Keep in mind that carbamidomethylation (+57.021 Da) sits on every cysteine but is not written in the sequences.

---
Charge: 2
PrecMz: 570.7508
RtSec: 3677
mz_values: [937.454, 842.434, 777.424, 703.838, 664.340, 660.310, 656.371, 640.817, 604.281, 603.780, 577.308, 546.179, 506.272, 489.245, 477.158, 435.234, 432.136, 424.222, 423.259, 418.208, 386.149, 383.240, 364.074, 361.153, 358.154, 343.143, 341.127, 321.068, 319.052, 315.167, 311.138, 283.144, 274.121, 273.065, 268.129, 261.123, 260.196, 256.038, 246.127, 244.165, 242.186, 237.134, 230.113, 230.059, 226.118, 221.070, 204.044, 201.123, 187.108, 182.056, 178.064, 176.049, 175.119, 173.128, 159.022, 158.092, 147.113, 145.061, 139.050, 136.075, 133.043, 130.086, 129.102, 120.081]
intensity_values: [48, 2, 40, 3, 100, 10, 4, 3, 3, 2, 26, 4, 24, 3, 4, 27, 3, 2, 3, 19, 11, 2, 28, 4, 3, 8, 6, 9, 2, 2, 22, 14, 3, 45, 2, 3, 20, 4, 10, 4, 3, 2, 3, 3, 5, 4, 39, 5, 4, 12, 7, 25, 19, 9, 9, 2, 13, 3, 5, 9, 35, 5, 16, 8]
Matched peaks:
- 175.12: y1
- 435.23: y3
- 506.27: y4
- 577.31: y5
- 664.34: y6
- 777.42: y7
- 937.45: y8
- 204.04: b1
- 364.07: b2
- 477.16: b3
- 158.09: y1-NH3
- 418.21: y3-NH3
- 489.25: y4-NH3
- 546.18: b4-H2O
- 176.05: a1
- 173.13: int IS-CO
- 201.12: int IS
- 230.11: int SAA
- 246.13: int CI-CO
- 261.12: int PY
- 274.12: int CI
- 343.14: int CIS-H2O
- 361.15: int CIS
- 133.04: imm C(cam)
- 136.08: imm Y
Top hit: [+43.0058]-CCISAAPYR
Confidence: 90%
Elemental formula: C46H73N15O15S2
Precursor mass error: +1.6 ppm
Explained intensity: 64%
Backbone bonds with an ion: 7 of 8
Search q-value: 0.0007
Protein's organism: Homo sapiens
Measured neutral mass: 1139.487 Da

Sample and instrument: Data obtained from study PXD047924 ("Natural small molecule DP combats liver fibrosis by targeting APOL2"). The sample originates from Homo sapiens. Experimental condition: strain: LX-2; material: hepatic stellate cells (live-cell labeling); comparison: 20 µM DP-PT probe versus 20 µM DP-PT probe plus 100 µM DP. Digestion of the proteins employed trypsin. Spectra were acquired by HCD fragmentation; the instrument was Q Exactive.